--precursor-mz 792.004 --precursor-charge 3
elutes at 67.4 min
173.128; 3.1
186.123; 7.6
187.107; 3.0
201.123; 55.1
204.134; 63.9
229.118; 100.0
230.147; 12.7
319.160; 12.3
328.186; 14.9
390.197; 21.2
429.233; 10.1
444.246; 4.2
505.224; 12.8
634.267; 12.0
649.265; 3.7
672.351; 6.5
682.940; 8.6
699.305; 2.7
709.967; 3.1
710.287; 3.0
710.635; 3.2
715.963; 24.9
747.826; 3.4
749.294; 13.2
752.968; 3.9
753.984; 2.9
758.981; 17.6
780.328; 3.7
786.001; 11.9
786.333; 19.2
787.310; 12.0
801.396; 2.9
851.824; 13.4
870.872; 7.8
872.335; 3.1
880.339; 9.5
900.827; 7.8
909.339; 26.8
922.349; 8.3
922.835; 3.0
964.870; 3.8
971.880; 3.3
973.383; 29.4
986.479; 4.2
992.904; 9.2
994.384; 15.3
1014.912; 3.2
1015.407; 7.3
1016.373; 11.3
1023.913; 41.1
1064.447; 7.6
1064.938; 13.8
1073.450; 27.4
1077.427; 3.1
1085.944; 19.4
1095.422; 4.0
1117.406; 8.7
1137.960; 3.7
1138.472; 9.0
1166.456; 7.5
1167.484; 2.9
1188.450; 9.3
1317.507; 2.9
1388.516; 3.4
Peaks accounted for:
- 204.13: y2 +GK
- 319.16: y3 +D
- 390.20: y4 +A
- 505.22: y5 +D
- 634.27: y6 +E
- 749.29: y7 +D
- 880.34: y8 +M
- 994.38: y9 +N
- 1095.42: y10 +T
- 1166.46: y11 +A
- 1388.52: y13 +AE(+21.98)
- 787.31: y15^2+ +GQ
- 851.82: y16^2+ +E
- 909.34: y17^2+ +D
- 973.38: y18^2+ +K
- 1023.91: y19^2+ +T
- 682.94: y19^3+
- 1073.45: y20^2+ +V
- 715.96: y20^3+
- 1137.96: y21^2+ +E
- 758.98: y21^3+
- 229.12: b2 +VE
- 328.19: b3 +V
- 429.23: b4 +T
- 672.35: b6 +KD
- 801.40: b7 +E
- 986.48: b9 +GQ
- 747.83: b14^2+
- 870.87: b16^2+ +MD
- 992.90: b18^2+ +ED
- 1085.94: b20^2+ +AD
- 186.12: y2-H2O
- 187.11: y2-NH3
- 1077.43: y10-H2O
- 900.83: y17-NH3^2+
- 964.87: y18-NH3^2+
- 1014.91: y19-H2O^2+
- 1015.41: y19-NH3^2+
- 1064.45: y20-H2O^2+
- 1064.94: y20-NH3^2+
- 201.12: a2
- 786.00: prec-H2O^3+
- 786.33: prec-NH3^3+
- 444.25: int VTKD
Suggested sequence: VEVTKDEGQAEATNMDEDADGK and a sodium ion in place of a proton (+21.982 Da), position not fixed by the fragments
Certainty: 90%

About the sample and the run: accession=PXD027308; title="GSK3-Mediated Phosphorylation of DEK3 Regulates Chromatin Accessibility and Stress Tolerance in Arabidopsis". Sample organism: Arabidopsis thaliana. Digestion was done with trypsin. Fragment spectra were generated by HCD and measured on Q Exactive.